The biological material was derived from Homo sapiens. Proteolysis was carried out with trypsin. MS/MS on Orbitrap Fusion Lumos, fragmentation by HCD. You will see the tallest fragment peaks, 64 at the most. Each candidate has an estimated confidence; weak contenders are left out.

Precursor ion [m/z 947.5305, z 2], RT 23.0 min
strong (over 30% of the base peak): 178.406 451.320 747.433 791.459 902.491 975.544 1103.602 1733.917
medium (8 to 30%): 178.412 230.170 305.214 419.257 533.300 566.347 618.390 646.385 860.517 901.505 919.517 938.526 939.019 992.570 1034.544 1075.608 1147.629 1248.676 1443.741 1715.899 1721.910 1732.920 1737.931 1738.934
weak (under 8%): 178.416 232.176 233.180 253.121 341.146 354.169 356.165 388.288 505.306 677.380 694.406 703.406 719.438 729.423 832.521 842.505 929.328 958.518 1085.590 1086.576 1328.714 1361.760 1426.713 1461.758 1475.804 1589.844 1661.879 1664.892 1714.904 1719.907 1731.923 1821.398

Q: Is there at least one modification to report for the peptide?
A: Yes. Present: a TMTpro tag on the N-terminus and a TMTpro tag on K11.

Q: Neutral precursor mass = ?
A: The m/z less the proton mass (1.00728), all multiplied by 2, is 1893.046 Da.

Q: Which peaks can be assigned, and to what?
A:
whole tag: 305.214
int(DQP): 341.146
b1: 419.257
y1: 451.320
a2: 505.306
b2: 533.300
y2: 566.347
a3: 618.390
b3: 646.385
y3-NH3: 677.380
y3: 694.406
a4: 719.438
b4-H2O: 729.423
b4: 747.433
y4: 791.459
a5: 832.521
b5-H2O: 842.505
b5: 860.517
y5-H2O: 901.505
y5-NH3: 902.491
y5: 919.517
prec-H2O^2+: 938.526
prec-NH3^2+: 939.019
b6-NH3: 958.518
b6: 975.544
y6: 1034.544
a7: 1075.608
b7-H2O: 1085.590
b7-NH3: 1086.576
b7: 1103.602
y7: 1147.629
y8: 1248.676
b9: 1328.714
y9: 1361.760
b10-NH3: 1426.713
b10: 1443.741
y10: 1475.804

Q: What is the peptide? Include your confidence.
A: (tmtpro)-NNLTLDQPQDK(tmtpro)
Certainty: 99%

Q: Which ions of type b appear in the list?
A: b1, b2, b3, b4, b5, b6, b7, b9 and b10.

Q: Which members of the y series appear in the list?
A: y1, y2, y3, y4, y5, y6, y7, y8, y9 and y10.

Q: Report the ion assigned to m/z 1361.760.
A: The ion at m/z 1361.760 is y9, corresponding to the last 9 residues (LTLDQPQDK), charge 1+.